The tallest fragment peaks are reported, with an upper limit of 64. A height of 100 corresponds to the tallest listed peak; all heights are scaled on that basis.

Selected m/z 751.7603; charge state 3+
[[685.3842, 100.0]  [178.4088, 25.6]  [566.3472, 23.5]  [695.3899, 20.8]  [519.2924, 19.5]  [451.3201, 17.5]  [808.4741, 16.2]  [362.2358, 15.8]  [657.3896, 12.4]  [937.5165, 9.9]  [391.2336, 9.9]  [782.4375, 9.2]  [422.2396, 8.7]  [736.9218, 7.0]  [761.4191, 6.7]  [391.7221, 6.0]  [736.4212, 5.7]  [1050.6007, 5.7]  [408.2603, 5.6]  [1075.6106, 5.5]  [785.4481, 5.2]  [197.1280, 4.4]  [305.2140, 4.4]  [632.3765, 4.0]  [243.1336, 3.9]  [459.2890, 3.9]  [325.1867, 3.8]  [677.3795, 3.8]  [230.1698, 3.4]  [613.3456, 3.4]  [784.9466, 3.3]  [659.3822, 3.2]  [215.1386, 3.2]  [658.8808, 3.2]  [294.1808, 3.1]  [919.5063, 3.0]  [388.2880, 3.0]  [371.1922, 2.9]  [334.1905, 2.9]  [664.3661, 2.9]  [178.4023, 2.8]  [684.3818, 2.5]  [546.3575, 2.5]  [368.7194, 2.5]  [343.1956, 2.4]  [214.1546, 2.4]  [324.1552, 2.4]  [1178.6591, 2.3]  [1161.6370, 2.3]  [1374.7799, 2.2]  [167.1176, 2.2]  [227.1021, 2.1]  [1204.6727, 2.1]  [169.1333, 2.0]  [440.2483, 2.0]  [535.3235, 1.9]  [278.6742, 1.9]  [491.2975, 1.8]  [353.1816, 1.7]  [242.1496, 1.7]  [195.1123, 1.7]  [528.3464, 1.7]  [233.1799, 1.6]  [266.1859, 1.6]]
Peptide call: (tmtpro)-GPPEPPPVQLELEDK(tmtpro)
Confidence in the match: 99%
Not ruled out: none close
Theoretical neutral mass: 2252.2549 Da | Precursor mass error: +1.8 ppm | Intensity explained: 81% | From protein: Probable ATP-dependent RNA helicase DHX37 (DHX37, Q8IY37) | Protein's organism: Homo sapiens | Measured neutral mass: 2252.259 Da
Peaks accounted for: 451.3201 y(1) | 566.3472 y(2) | 695.3899 y(3) | 808.4741 y(4) | 937.5165 y(5) | 1050.6007 y(6) | 1178.6591 y(7) | 1374.7799 y(9) | 736.4212 y(10) 2+ | 784.9466 y(11) 2+ | 362.2358 b(1) | 459.2890 b(2) | 685.3842 b(4) | 782.4375 b(5) | 1075.6106 b(8) | 677.3795 y(3)-H2O | 919.5063 y(5)-H2O | 1161.6370 y(7)-NH3 | 528.3464 a(3) | 657.3896 a(4) | 167.1176 internal PP-CO | 169.1333 internal PV-CO | 195.1123 internal PP | 197.1280 internal PV | 214.1546 internal QL-CO | 215.1386 internal LE-CO | 227.1021 internal PE | 242.1496 internal QL | 243.1336 internal LE | 294.1808 internal PPV | 324.1552 internal PPE | 325.1867 internal PVQ | 353.1816 internal QLE-H2O | 371.1922 internal QLE | 391.2336 internal PPPV | 422.2396 internal PPVQ | 519.2924 internal PPPVQ | 535.3235 internal PPVQL | 632.3765 internal PPPVQL | 664.3661 internal PPVQLE | 305.2140 whole tag | 736.9218 y(10) 2+ isotope | 785.4481 y(11) 2+ isotope

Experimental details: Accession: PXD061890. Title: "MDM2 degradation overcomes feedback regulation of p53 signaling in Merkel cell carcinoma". The origin of the sample is Homo sapiens. The sample was digested using trypsin. Instrument: Orbitrap Fusion Lumos; fragmentation: HCD.